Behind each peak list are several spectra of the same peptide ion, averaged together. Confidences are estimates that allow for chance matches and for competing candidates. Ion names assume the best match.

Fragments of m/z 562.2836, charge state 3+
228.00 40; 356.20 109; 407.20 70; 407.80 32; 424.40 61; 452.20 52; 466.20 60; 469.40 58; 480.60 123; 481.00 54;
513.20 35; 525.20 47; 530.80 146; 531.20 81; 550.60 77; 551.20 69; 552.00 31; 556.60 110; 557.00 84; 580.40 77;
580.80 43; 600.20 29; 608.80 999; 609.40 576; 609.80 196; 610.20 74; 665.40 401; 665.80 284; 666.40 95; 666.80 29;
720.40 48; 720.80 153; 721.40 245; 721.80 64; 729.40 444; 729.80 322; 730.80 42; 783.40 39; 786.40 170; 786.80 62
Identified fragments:
- 228.00: b2
- 356.20: b3
- 466.20: y7(2+)
- 469.40: b4
- 530.80: y8(2+)
- 580.40: y9(2+)
- 608.80: y10(2+)
- 665.40: y11(2+)
- 720.80: y12-17(2+) or y12-18(2+)
- 729.40: y12(2+)
- 786.40: y13(2+)
Best match: LNQIGVENNEENRR
Confidence: very strong
Calculated mass: 1683.8289 Da | Intensity explained: 46% | Bonds covered: 7 of 13 | Source protein: Fructose-bisphosphate aldolase C-A (aldoca, Q4KMC8) | Taxon: Danio rerio | Order taken from the database: N8-R14

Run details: Source organism: Danio rerio. The peptide ions were fragmented by CID. The fragment scans are low resolution (about ±0.5 m/z).